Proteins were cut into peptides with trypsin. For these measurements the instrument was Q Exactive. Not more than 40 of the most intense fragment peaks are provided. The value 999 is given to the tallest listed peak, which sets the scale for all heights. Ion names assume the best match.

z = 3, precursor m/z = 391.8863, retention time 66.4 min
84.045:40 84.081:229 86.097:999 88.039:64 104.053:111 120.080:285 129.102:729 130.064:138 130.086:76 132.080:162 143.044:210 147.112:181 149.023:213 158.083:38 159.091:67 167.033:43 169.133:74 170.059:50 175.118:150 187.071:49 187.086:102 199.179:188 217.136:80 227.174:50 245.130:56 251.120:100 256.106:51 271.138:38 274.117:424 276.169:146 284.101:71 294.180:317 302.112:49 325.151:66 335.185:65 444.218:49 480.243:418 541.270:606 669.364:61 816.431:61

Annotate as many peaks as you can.
175.118 = y1 +R | 444.218 = y4 +GPD | 541.270 = y5 +P | 271.138 = y5(2+) | 669.364 = y6 +K | 335.185 = y6(2+) | 816.431 = y7 +F | 227.174 = b2 +IL | 199.179 = a2 | 84.081 = immonium K-NH3 | 86.097 = immonium L/I | 88.039 = immonium D | 104.053 = immonium M | 120.080 = immonium F

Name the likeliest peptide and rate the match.
#1 ILMFKPGPDR: 0.99

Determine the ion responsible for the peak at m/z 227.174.
At m/z 227.174: b2, corresponding to the first 2 residues (IL), charge 1+.

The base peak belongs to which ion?
The signal at m/z 86.097 is annotated immonium L/I: the immonium ion of leucine or isoleucine.

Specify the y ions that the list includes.
y1, y4, y5, y6 and y7.

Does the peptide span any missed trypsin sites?
It has none.